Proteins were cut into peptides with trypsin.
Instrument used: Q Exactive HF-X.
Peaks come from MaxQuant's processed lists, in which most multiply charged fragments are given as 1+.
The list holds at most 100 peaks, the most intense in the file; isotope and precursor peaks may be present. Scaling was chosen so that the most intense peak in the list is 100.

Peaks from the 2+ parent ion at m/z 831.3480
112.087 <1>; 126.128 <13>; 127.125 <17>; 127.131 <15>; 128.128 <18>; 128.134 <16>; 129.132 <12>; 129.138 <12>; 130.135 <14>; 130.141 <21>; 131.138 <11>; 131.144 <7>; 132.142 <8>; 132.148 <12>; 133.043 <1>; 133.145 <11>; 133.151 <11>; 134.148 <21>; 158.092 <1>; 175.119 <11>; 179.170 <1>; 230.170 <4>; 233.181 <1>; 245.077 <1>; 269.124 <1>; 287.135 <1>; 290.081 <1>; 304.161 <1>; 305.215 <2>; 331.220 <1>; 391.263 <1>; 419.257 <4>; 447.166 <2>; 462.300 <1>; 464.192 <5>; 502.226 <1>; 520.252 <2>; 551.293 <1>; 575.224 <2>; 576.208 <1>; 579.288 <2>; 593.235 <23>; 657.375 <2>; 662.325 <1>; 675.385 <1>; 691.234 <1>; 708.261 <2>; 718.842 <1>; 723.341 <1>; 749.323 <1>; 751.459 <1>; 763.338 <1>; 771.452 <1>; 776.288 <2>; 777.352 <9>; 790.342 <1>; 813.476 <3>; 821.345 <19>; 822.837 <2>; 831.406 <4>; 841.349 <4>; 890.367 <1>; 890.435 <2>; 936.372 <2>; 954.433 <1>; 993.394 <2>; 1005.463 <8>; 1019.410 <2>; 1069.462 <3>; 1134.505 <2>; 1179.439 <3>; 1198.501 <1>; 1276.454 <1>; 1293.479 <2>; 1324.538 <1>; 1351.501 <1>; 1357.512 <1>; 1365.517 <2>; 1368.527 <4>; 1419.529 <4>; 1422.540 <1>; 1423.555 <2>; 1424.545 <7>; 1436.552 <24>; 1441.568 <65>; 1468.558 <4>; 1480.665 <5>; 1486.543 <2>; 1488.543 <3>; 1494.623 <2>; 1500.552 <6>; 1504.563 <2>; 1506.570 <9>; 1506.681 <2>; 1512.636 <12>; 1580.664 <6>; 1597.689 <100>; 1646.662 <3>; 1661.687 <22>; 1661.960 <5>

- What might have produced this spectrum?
  [TMTpro]-NC[Carbamidomethyl]M[Oxidation]DIDEC[Carbamidomethyl]ER
Reliability: confident

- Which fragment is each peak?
  y_4	593.235
prec	1661.687
tag reporter	130.141
tag reporter	134.148
y_6	821.345
tag reporter	128.128
tag reporter	127.125
tag reporter	128.134
tag reporter	127.131
tag reporter	130.135
tag reporter	126.128
tag reporter	129.138
tag reporter	132.148
tag reporter	129.132
y_1	175.119
tag reporter	133.151
tag reporter	133.145
tag reporter	131.138
b_4-64	777.352
b_6-64	1005.463
tag reporter	132.142
tag reporter	131.144
y_3	464.192
b_1	419.257
b_4	841.349
y_9-64	1179.439
b_6	1069.462
b_7-64	1134.505
y_5	708.261
y_7	936.372
cleaved tag	305.215
b_5-64	890.435
y_3-17	447.166
prec-17(2+)	822.837
b_2	579.288
y_8-64	1019.410
y_4-18	575.224
imm(C(cam))	133.043
y_1-17	158.092
b_7	1198.501
a_2	551.293
y_2	304.161
y_2-17	287.135
b_3-64	662.325
b_5	954.433
a_1	391.263
imm(R-17)	112.087
y_5-17	691.234
y_4-17	576.208